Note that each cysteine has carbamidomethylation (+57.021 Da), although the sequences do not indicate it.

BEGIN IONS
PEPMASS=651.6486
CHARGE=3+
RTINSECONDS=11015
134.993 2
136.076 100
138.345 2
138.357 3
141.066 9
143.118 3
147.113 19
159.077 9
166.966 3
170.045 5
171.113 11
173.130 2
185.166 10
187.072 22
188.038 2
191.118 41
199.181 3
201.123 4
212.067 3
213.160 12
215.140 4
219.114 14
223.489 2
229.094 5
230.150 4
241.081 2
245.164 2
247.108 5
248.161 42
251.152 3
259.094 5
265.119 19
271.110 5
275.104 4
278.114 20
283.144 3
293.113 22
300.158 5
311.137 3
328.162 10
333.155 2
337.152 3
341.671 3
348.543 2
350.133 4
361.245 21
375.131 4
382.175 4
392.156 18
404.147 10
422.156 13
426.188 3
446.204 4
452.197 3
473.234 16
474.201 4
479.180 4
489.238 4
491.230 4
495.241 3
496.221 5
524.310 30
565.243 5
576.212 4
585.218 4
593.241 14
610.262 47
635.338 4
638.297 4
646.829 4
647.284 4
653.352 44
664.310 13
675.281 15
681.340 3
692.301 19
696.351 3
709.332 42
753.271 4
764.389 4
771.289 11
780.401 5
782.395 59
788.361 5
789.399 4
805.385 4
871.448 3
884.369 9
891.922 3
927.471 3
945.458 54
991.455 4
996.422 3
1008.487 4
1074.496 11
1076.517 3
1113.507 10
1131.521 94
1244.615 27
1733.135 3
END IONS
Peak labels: y1 +K 147.113 | y2 +T 248.161 | y3 +I 361.245 | y4 +Y 524.310 | y5 +E 653.352 | y6 +E 782.395 | y7 +Y 945.458 | y7 2+ 473.234 | y8 +E 1074.496 | y9 +G 1131.521 | y10 +L 1244.615 | b2 +AF 219.114 | b3 +Y 382.175 | b4 +N 496.221 | b5 +N 610.262 | b6 +V 709.332 | b9 +LGE 1008.487 | y2-H2O 230.150 | y5-H2O 635.338 | y6-H2O 764.389 | y9-H2O 1113.507 | b5-NH3 593.241 | b6-NH3 692.301 | b7-NH3 805.385 | b9-NH3 991.455 | a2 191.118 | a6 681.340 | internal LG-CO 143.118 | internal GE-CO 159.077 | internal LG 171.113 | internal VL-CO 185.166 | internal GE 187.072 | internal VL 213.160 | internal IT 215.140 | internal NN 229.094 | internal EE-H2O 241.081 | internal EE 259.094 | internal EY-CO 265.119 | internal EY-H2O 275.104 | internal YN 278.114 | internal EY 293.113 | internal LGE 300.158 | internal NNV 328.162 | internal GEY 350.133 | internal YNN 392.156 | internal EYE-H2O 404.147 | internal EYE 422.156 | internal GEYE 479.180 | internal YNNV 491.230 | internal YEEY 585.218 | immonium Y 136.076
Sequence: AFYNNVLGEYEEYITK - very high
Chemical formula: C91H129N19O29 | Matched intensity: 83% | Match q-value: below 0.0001 | Protein match: Ornithine aminotransferase, mitochondrial (Oat, P29758) | Position in protein: 114-129 | Protein's organism: Mus musculus | Observed mass: 1951.924 Da | Order not shown by the fragments: A1-F2

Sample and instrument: The material is from Mus musculus. Recorded for this sample: material: primary hepatocytes; genotype: liver-specific Cluh knockout. Protease used: trypsin. Fragmentation by HCD; spectra measured on Q Exactive.